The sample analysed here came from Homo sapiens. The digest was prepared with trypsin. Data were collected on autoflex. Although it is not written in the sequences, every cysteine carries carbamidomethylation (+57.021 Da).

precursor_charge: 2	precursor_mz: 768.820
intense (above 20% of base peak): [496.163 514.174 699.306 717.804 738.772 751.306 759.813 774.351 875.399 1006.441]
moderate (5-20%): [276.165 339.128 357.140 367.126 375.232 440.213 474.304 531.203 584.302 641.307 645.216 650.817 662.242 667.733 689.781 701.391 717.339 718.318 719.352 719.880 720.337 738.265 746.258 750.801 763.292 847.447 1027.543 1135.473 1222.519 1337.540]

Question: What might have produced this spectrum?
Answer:
* QADSEMTGY[+79.9663]VVTR: almost certain

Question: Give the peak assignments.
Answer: 875.399 -> y7+; 759.813 -> prec-H2O++; 774.351 -> y6+; 1006.441 -> y8+; 514.174 -> b5-NH3+; 662.242 -> b6+; 746.258 -> b7-NH3+; 763.292 -> b7+; 717.339 -> y5+; 531.203 -> b5+; 276.165 -> y2+; 474.304 -> y4+; 1337.540 -> y11+; 645.216 -> b6-NH3+; 1222.519 -> y10+; 375.232 -> y3+; 1135.473 -> y9+

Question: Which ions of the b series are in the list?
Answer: b5, b6 and b7.